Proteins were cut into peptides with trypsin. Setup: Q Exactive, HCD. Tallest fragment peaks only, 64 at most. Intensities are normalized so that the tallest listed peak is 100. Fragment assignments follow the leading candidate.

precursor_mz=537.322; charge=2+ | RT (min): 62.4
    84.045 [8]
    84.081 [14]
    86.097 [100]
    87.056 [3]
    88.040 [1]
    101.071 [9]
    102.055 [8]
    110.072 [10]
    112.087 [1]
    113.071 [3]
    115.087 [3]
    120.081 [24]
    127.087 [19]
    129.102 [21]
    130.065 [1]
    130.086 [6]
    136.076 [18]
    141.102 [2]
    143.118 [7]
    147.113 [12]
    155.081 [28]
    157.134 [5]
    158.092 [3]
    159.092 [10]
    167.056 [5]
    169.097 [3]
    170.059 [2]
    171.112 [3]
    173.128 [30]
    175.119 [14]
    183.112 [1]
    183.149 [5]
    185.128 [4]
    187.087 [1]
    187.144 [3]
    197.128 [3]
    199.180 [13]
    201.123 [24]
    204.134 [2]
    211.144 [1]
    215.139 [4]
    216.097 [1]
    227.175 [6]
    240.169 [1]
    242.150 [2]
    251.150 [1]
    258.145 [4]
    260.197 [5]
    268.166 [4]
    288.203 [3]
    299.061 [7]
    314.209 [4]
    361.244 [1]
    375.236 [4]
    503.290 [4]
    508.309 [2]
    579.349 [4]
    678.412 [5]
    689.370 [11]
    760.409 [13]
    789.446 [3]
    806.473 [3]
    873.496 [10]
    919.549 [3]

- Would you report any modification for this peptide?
  The answer is no.

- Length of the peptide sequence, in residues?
  10 residues long.

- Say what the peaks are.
  147.113: y1
260.197: y2
361.244: y3
508.309: y4
579.349: y5
678.412: y6
806.473: y7
919.549: y8
155.081: b2
268.166: b3
129.102: y1-18
130.086: y1-17
789.446: y7-17
127.087: a2
240.169: a3
143.118: int VA-28
171.112: int VA
183.149: int PL-28
187.144: int TI-28
197.128: int TI-18
211.144: int PL
215.139: int TI
242.150: int LQ
84.045: Imm-Q-17
84.081: Imm-K-17
86.097: Imm-L/I
101.071: Imm-Q
120.081: Imm-F

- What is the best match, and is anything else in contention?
  1. GPLQVAFTIK [high]